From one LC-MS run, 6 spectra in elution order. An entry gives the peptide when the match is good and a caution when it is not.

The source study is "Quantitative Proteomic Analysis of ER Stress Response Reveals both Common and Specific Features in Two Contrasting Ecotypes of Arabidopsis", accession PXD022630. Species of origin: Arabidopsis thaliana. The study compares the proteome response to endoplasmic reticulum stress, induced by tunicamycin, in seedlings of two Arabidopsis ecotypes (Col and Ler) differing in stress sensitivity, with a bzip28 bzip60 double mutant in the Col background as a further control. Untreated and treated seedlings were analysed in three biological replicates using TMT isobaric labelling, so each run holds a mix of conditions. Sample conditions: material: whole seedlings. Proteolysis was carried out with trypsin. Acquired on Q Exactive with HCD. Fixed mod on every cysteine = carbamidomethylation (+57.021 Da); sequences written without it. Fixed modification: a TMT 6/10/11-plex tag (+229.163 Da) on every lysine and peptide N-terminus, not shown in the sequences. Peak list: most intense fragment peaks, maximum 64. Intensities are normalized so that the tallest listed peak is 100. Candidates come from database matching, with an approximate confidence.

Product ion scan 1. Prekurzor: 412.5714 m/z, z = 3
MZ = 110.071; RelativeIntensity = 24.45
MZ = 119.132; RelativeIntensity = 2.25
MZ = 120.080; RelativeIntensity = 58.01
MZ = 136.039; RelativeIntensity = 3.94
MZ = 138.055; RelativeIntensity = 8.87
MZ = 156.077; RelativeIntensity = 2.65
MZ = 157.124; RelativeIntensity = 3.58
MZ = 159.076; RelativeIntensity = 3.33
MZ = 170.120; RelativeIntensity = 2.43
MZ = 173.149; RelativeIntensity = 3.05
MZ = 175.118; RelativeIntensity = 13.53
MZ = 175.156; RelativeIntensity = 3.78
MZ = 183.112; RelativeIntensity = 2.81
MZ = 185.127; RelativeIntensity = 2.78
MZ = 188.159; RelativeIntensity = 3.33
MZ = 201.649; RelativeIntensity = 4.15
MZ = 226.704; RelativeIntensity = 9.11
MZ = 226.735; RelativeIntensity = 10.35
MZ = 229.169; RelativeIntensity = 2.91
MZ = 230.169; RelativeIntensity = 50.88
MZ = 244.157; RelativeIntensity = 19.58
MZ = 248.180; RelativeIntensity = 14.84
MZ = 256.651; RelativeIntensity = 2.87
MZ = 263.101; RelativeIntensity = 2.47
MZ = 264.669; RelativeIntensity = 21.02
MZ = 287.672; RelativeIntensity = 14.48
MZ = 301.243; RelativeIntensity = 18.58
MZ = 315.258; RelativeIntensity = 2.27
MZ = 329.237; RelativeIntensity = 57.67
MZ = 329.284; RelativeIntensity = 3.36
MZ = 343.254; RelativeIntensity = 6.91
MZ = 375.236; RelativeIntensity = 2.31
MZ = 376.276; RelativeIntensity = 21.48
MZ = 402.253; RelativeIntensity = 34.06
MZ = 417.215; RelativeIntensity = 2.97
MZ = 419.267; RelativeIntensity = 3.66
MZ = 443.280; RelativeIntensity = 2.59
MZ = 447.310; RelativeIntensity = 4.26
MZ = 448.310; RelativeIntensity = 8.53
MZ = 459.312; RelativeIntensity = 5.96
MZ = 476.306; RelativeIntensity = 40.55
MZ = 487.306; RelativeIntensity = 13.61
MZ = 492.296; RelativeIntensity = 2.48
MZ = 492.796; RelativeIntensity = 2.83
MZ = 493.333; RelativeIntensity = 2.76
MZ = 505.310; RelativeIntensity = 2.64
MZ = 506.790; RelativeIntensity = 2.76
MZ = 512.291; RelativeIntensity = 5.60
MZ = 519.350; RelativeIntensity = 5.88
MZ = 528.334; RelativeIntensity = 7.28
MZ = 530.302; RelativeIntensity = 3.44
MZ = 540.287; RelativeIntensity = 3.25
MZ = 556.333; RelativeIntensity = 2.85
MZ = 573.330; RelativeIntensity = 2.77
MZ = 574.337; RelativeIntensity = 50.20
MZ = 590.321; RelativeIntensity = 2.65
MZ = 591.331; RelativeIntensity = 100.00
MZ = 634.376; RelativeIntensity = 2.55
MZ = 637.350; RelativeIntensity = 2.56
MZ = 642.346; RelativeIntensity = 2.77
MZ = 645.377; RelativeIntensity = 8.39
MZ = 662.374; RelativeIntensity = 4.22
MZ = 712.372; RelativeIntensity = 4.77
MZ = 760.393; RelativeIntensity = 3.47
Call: VFDADT(-h2o)K 0.80; or VFDAD(-h2o)TK 0.10
The doubt is over which residue is modified.
Labelled peaks under the best match: Imm-F (120.080); intact tag (230.169); FD internal (263.101); y3(2+) (287.672); a1 (301.243); b1 (329.237); y1 (376.276); a2 (448.310); y2 (459.312); b2 (476.306); y3-H2O (556.333); b3-H2O (573.330); y3 (574.337); b3 (591.331); a4 (634.376); y4 (645.377); b4 (662.374); y5 (760.393)

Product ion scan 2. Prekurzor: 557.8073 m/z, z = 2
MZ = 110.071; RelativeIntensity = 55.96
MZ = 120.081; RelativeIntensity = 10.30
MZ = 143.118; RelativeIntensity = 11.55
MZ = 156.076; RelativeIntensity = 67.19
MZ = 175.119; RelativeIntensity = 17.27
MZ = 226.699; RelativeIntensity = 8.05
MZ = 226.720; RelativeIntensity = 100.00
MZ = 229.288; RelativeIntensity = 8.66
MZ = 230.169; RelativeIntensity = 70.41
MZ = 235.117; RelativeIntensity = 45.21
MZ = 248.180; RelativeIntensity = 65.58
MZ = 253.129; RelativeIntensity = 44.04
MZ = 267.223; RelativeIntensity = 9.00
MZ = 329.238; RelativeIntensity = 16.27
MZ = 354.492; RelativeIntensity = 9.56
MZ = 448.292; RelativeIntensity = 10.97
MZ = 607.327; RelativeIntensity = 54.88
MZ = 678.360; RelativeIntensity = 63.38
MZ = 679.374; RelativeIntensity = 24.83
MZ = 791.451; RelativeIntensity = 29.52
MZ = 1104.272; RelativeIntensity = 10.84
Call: VYDAIAPH 0.99
Elemental formula: C49[13C]4H80N11[15N]O14 | Peptide ends: one end was not made by the enzyme
Labelled peaks: Imm-H (110.071); y1 (156.076); intact tag (230.169); y2-H2O (235.117); y2 (253.129); b1 (329.238); b3 (607.327); b4 (678.360); b4 M+1 (679.374); b5 (791.451)

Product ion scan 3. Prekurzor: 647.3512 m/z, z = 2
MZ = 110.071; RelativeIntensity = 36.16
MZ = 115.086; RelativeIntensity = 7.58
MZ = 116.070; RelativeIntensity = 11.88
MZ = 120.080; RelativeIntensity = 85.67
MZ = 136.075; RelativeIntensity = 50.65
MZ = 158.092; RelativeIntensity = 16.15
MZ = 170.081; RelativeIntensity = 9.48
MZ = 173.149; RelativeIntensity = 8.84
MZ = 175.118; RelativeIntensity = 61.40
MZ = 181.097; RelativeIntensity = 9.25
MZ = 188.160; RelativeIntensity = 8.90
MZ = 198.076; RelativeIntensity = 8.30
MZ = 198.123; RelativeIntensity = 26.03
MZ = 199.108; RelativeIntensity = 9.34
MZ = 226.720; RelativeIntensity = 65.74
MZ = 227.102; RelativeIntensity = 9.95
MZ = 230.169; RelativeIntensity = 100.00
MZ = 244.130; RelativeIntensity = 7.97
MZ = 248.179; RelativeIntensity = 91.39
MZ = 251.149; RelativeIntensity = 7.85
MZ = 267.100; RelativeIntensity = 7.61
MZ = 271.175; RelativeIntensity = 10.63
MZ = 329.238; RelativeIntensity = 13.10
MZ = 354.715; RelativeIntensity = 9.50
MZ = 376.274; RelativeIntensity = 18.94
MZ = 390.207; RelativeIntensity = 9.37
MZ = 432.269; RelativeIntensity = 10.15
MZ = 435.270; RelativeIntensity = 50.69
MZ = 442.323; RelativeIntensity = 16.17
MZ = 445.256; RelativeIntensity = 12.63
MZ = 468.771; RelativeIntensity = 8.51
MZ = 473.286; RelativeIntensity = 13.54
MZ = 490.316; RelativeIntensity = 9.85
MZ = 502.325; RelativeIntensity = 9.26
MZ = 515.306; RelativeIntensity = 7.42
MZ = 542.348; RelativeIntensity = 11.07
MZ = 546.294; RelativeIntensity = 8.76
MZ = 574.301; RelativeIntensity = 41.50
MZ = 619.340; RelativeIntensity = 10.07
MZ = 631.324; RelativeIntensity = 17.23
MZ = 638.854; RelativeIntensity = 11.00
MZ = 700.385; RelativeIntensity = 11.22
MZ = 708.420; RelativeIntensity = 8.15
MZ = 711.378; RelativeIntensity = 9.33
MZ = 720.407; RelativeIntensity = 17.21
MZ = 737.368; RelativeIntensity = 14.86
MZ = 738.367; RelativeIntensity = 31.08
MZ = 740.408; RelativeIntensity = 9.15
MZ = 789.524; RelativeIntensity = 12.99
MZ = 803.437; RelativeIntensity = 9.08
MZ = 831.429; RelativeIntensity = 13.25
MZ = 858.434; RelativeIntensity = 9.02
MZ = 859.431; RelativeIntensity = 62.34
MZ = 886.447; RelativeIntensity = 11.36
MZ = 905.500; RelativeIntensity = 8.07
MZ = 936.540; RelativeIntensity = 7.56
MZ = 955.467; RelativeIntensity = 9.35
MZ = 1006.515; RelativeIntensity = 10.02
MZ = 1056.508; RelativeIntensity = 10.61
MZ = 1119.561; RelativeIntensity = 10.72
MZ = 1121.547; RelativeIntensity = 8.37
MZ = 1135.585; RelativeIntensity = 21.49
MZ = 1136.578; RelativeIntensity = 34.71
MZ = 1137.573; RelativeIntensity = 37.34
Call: TNEGIDFLR 0.99
Elemental formula: C54[13C]4H93N14[15N]O18 | Peptide ends: one end was not made by the enzyme
Labelled peaks: Imm-F (120.080); y1-NH3 (158.092); y1 (175.118); intact tag (230.169); y2-NH3 (271.175); y3 (435.270); b2 (445.256); b3 (574.301); b4 (631.324); y6 (720.407); y7-H2O (831.429); b6 (859.431); b7 (1006.515)

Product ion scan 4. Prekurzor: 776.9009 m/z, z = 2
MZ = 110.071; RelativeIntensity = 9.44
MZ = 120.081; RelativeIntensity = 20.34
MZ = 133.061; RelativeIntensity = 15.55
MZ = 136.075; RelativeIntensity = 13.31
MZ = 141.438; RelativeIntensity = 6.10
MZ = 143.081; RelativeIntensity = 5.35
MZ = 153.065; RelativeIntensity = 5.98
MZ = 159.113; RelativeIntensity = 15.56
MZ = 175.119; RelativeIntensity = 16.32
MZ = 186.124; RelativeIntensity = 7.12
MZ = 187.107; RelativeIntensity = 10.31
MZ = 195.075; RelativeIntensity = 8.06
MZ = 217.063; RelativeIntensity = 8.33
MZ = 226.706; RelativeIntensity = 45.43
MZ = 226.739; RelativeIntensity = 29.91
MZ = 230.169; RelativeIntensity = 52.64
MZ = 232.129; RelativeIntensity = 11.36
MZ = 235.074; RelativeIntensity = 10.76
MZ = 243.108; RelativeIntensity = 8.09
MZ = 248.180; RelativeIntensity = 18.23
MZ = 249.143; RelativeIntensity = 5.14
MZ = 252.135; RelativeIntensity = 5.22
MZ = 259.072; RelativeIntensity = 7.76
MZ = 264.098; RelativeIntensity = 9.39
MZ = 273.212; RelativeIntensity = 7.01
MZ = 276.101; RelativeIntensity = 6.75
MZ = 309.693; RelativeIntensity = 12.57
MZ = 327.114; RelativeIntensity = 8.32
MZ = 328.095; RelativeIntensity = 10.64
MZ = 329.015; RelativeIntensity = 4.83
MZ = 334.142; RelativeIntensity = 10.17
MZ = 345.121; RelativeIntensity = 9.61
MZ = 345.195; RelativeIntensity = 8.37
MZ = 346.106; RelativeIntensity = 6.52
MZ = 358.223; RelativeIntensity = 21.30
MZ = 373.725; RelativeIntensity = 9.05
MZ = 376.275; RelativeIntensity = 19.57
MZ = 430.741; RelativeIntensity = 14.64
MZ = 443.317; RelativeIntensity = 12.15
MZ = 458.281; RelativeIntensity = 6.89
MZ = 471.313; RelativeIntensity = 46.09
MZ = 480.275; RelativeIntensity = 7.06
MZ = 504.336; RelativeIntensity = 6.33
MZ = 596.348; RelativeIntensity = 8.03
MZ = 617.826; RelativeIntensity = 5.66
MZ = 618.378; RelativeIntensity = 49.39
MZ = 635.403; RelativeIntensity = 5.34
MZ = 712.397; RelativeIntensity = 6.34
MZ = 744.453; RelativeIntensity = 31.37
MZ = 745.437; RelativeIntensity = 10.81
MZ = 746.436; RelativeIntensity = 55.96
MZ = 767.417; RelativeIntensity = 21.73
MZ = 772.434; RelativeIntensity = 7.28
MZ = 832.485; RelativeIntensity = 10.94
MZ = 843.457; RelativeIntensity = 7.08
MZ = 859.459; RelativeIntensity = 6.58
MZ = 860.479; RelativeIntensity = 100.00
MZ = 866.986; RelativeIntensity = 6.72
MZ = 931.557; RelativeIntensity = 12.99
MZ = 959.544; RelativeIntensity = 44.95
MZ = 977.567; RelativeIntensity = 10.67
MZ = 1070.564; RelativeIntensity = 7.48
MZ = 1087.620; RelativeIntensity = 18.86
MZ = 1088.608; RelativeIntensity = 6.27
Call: QIFQNVQM(ox)SVN 0.50; or QLFQNVQM(ox)SVN 0.50
I/L variants: identical fragment masses.
Labelled peaks under the best match: Imm-F (120.081); y1 (133.061); SV-CO internal (159.113); SV internal (187.107); M(ox)S-H2O internal (217.063); intact tag (230.169); y2 (232.129); M(ox)S internal (235.074); QN internal (243.108); QM(ox) internal (276.101); M(ox)SV internal (334.142); b1 (358.223); a2 (443.317); b2 (471.313); b3 (618.378); b4 (746.436); a5 (832.485); b5-NH3 (843.457); b5 (860.479); a6 (931.557); b6 (959.544); b7-NH3 (1070.564); b7 (1087.620); b7 M+1 (1088.608)

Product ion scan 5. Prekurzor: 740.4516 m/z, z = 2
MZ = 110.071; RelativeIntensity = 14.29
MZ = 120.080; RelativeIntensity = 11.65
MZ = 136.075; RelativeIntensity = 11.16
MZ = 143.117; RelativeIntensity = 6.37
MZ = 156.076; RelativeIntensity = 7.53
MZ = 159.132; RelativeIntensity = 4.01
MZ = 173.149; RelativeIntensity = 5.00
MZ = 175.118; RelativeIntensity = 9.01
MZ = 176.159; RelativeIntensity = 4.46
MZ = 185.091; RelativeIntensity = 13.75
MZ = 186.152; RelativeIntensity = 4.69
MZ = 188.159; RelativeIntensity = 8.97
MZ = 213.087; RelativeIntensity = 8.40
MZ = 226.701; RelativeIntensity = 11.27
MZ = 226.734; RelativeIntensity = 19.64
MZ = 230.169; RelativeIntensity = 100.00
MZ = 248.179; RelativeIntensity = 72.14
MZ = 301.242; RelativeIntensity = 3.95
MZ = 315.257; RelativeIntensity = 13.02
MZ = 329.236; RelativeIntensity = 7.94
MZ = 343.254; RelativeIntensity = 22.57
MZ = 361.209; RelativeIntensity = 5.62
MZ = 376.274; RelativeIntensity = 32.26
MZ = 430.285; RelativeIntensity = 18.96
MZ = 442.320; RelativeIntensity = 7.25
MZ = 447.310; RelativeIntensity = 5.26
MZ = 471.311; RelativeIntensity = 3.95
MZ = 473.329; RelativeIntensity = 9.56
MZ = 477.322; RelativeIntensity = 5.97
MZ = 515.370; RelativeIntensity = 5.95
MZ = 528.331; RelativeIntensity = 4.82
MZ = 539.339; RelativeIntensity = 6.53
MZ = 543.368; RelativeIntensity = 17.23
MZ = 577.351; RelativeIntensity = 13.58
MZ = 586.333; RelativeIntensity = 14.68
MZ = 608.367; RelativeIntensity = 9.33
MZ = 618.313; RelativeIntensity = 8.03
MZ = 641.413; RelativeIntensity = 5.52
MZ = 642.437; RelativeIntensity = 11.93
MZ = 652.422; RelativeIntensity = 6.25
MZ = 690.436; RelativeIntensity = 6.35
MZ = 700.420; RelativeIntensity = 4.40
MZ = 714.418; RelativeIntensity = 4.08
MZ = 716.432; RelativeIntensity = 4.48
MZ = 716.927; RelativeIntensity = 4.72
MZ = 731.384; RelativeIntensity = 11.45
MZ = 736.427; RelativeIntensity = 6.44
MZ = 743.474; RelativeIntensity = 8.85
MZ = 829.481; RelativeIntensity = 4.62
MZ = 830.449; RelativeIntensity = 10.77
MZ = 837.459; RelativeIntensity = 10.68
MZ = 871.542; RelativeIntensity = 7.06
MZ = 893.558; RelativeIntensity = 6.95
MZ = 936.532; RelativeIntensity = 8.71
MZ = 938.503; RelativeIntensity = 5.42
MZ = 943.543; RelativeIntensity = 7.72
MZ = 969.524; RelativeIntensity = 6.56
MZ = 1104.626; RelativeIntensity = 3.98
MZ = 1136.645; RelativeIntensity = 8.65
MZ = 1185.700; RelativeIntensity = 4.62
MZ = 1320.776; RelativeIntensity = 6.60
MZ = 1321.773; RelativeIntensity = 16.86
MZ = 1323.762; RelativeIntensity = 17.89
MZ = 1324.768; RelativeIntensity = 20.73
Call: LSLVTQMTK picked at isotope +1 0.99
Elemental formula: C60[13C]8H121N13[15N]2O18S
Labelled peaks: intact tag (230.169); a1 (315.257); b1 (343.254); y1 (376.274); b2 (430.285); y2 (477.322); a3 (515.370); b3 (543.368); y3 (608.367); b4 (642.437); y4 (736.427); b5 (743.474); y5 (837.459); b6 (871.542); y6 (936.532); y8 (1136.645)

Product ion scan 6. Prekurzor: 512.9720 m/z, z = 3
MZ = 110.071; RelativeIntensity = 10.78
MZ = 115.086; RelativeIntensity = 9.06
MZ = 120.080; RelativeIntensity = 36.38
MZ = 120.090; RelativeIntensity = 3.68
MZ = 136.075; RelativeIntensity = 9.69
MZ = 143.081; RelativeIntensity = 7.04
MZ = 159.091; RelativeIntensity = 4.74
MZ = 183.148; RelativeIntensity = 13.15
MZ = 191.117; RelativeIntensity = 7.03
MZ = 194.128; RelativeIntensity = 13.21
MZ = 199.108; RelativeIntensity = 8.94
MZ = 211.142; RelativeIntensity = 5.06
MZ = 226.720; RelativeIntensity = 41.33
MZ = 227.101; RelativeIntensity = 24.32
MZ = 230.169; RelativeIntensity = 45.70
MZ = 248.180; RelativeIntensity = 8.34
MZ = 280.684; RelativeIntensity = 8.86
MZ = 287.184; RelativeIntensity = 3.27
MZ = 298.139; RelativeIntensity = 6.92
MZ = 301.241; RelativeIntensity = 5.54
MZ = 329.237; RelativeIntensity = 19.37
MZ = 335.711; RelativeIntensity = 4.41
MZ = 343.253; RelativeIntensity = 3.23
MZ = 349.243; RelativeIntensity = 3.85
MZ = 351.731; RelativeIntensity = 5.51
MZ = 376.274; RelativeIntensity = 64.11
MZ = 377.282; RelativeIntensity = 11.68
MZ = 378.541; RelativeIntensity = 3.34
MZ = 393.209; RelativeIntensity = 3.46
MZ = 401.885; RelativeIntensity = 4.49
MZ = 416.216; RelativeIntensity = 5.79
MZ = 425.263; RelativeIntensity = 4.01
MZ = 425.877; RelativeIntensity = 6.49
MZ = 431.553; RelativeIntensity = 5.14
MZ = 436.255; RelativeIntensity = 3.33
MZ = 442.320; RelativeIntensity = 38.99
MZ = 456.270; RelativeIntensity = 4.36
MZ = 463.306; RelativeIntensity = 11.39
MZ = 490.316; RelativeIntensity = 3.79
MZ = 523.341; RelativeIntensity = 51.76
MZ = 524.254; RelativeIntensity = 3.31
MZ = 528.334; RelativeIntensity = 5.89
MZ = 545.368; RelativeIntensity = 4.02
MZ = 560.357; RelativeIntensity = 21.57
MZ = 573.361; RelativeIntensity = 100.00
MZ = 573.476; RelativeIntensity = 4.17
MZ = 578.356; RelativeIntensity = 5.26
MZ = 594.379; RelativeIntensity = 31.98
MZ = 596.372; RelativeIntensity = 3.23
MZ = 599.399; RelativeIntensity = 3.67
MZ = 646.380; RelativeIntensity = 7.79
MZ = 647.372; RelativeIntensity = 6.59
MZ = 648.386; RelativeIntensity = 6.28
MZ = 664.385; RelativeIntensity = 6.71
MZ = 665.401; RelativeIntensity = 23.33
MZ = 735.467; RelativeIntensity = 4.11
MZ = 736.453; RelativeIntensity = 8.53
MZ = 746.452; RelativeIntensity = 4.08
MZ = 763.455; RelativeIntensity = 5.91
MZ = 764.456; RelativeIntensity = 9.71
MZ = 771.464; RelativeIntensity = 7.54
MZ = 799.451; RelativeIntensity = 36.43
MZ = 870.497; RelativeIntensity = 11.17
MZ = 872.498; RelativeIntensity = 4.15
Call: VLMPEAAAFK picked at isotope +2 0.99
Elemental formula: C66[13C]8H121N13[15N]2O17S
Labelled peaks: AA-CO internal (115.086); Imm-F (120.080); AA internal (143.081); PE-CO internal (199.108); PE internal (227.101); intact tag (230.169); PEA internal (298.139); a1 (301.241); b1 (329.237); y1 (376.274); y1 M+1 (377.282); b2 (442.320); y2 (523.341); a3 (545.368); b3 (573.361); y3 (594.379); y4-NH3 (648.386); y5 (736.453); a5 (771.464); b5 (799.451); b6 (870.497)